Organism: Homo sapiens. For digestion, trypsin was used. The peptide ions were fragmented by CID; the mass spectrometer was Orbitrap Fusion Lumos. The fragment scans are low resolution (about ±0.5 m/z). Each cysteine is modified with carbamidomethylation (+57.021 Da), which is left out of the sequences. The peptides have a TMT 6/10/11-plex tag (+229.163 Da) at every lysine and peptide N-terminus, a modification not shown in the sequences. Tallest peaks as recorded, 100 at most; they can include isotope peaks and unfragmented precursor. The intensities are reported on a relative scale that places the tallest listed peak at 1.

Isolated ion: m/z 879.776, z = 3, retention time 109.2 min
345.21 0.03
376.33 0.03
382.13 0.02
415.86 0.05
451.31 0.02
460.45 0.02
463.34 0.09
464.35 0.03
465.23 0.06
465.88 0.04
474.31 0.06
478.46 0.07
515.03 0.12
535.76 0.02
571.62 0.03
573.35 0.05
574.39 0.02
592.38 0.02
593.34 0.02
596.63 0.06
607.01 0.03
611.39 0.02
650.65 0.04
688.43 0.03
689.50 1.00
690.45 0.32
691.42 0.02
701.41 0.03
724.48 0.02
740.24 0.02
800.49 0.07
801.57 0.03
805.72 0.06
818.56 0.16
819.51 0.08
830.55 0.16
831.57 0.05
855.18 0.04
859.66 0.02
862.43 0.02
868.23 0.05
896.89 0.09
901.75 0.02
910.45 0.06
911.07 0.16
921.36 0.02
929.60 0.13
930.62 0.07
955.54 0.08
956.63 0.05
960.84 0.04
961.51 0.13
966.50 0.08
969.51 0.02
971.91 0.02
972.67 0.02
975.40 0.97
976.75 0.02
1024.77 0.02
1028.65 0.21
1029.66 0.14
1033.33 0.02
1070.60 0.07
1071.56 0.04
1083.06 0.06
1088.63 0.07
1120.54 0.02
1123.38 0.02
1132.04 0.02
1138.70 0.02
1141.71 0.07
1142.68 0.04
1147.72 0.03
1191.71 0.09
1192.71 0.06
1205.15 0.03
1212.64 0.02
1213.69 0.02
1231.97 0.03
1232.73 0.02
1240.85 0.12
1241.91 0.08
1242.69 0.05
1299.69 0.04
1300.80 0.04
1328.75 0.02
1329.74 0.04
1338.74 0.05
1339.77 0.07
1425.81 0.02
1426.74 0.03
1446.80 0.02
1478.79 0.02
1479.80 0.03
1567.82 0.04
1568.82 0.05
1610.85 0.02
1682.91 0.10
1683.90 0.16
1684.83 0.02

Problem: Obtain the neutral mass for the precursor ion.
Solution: The value is 2636.306 Da, the product of (m/z − 1.00728) and 3.

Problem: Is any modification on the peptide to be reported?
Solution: Modifications to report: none.

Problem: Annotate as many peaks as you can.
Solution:
y1 +K: 376.33
y2 +S: 463.34
y4 +PE: 689.50
y5 +E: 818.56
y6 +H: 955.54
y7 +D: 1070.60
y8 +A: 1141.71
y9 +A: 1212.64
y9²⁺: 607.01
y10 +S: 1299.69
y10²⁺: 650.65
y11 +F: 1446.80
y12²⁺ +Y: 805.72
y13²⁺ +V: 855.18
y16²⁺ +QEV: 1033.33
b2 +DE: 474.31
b3 +V: 573.35
b4 +Q: 701.41
b5 +E: 830.55
b6 +V: 929.60
b7 +V: 1028.65
b7²⁺: 515.03
b8 +Y: 1191.71
b9 +F: 1338.74
b10 +S: 1425.81
b12 +AA: 1567.82
b13 +D: 1682.91
b14²⁺ +H: 910.45
b15²⁺ +E: 975.40
y5-H2O: 800.49
b11-H2O: 1478.79
b11-NH3: 1479.80
y2+i: 464.35
y4+i: 690.45
y5+i: 819.51
b5+i: 831.57
b6+i: 930.62
y6+i: 956.63
b7+i: 1029.66
y7+i: 1071.56
y8+i: 1142.68
b8+i: 1192.71
y10+i: 1300.80

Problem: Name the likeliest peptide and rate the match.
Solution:
- DEVQEVVYFSAADHEPESK (0.99)

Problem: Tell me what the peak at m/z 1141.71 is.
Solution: The signal at m/z 1141.71 corresponds to y8, namely the last 8 residues (ADHEPESK), charge 1+.